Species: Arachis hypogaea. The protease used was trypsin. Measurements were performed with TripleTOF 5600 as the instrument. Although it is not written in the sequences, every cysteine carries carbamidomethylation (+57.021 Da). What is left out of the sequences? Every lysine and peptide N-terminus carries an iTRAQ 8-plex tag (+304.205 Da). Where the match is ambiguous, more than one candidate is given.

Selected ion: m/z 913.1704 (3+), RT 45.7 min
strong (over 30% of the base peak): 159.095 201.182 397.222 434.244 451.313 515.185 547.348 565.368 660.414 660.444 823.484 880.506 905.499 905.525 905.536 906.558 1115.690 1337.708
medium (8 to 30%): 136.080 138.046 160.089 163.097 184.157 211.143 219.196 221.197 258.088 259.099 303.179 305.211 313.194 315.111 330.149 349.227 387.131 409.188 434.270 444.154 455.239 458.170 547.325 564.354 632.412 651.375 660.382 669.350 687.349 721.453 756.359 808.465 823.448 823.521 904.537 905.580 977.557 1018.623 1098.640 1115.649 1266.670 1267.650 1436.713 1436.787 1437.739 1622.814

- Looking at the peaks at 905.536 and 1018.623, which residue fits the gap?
  Subtraction gives 113.087, which matches the residue mass of leucine or isoleucine (L/I) (113.084).

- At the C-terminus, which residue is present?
  Lysine (K)

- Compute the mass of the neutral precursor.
  The neutral mass is 2736.489 Da, from (m/z − 1.00728) × 3.

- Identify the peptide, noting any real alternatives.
  EILYGPCEAVWPLPSGVNK
Confidence: almost certain

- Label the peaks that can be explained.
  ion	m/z
Imm-W	159.095
internal PL	211.143
internal PC	258.088
tag ion	305.211
internal GPC	315.111
internal PCE	387.131
internal WPL	397.222
internal GPCE	444.154
y1	451.313
internal PCEA	458.170
b2	547.348
y2	565.368
y9²⁺	651.375
b3	660.414
y4	721.453
b4	823.484
b5	880.506
y6	905.536
b6	977.557
y7	1018.623
y8-NH3	1098.640
y8	1115.690
b10	1436.713
b11	1622.814

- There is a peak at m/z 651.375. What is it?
  m/z 651.375 represents y9²⁺, namely the last 9 residues (WPLPSGVNK), charge 2+.

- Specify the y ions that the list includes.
  y1, y2, y4, y6, y7, y8 and y9.

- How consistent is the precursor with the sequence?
  The m/z calculates to 913.1663, so the error is +4.5 ppm.

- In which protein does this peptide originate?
  SHSP domain-containing protein (Ahy_B07g088599, A0A444YEY7), residues 231 to 249; number of other genes with the same peptide: 1.